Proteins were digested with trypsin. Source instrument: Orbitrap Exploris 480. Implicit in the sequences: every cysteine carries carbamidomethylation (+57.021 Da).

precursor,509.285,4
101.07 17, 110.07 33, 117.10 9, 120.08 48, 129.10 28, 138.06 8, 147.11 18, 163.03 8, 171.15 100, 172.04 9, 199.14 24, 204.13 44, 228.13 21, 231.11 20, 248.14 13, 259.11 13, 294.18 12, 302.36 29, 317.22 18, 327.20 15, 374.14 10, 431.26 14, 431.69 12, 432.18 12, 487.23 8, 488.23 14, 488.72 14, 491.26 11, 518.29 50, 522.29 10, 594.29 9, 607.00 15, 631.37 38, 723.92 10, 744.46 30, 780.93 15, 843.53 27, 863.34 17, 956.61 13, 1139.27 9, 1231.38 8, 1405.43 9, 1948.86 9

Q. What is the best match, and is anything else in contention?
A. VVQFDAGSHHLVLLSNLGK, 0.99

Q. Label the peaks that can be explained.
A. 147.11 -> y1 | 204.13 -> y2 | 317.22 -> y3 | 431.26 -> y4 | 518.29 -> y5 | 631.37 -> y6 | 744.46 -> y7 | 843.53 -> y8 | 956.61 -> y9 | 780.93 -> y15²⁺ | 199.14 -> b2 | 327.20 -> b3 | 129.10 -> y1-H2O | 171.15 -> a2 | 228.13 -> int(VQ) | 101.07 -> imm. Q | 110.07 -> imm. H | 120.08 -> imm. F

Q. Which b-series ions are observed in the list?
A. b2 and b3.

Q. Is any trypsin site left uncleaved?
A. None were missed.

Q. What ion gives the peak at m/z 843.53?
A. Peak at m/z 843.53, assigned y8: the last 8 residues (VLLSNLGK), charge 1+.